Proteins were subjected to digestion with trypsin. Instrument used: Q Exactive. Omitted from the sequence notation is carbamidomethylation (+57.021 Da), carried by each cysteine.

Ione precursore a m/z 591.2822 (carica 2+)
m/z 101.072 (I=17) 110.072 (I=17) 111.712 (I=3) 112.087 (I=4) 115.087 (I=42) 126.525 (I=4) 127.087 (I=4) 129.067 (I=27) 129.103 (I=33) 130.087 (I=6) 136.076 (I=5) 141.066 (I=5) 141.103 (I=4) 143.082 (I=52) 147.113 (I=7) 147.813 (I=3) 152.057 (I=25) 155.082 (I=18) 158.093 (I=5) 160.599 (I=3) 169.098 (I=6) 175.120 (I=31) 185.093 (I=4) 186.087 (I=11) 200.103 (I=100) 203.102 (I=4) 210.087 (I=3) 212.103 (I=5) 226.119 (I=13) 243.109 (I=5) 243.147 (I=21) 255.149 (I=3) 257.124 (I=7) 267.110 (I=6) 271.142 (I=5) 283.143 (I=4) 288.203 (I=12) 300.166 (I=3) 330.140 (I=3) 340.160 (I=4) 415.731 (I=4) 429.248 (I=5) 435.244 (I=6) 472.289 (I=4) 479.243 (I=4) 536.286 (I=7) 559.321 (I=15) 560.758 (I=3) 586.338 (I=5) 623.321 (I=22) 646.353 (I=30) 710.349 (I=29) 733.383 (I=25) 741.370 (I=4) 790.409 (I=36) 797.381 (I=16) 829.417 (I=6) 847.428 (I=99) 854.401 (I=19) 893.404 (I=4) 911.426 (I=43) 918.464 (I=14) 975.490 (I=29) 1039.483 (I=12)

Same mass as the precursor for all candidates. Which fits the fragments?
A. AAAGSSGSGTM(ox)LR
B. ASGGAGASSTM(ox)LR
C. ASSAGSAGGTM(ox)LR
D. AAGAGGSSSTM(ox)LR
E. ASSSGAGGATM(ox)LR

Option D.

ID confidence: high
Matched peaks:
| m/z | ion |
|---|---|
| 101.07 | internal-AG-CO |
| 112.09 | imm R-NH3 |
| 115.09 | a2 |
| 129.07 | internal-AG |
| 143.08 | b2 |
| 158.09 | y1-NH3 |
| 175.12 | y1 |
| 186.09 | internal-GAG |
| 200.10 | b3 |
| 243.11 | internal-GAGG |
| 243.15 | a4 |
| 257.12 | internal-AGAG |
| 271.14 | b4 |
| 288.20 | y2 |
| 435.24 | y3 |
| 472.29 | y4-CH4SO |
| 536.29 | y4 |
| 559.32 | y5-CH4SO |
| 623.32 | y5 |
| 646.35 | y6-CH4SO |
| 710.35 | y6 |
| 733.38 | y7-CH4SO |
| 790.41 | y8-CH4SO |
| 797.38 | y7 |
| 847.43 | y9-CH4SO |
| 854.40 | y8 |
| 893.40 | y9-H2O |
| 911.43 | y9 |
| 918.46 | y10-CH4SO |
| 975.49 | y11-CH4SO |
| 1039.48 | y11 |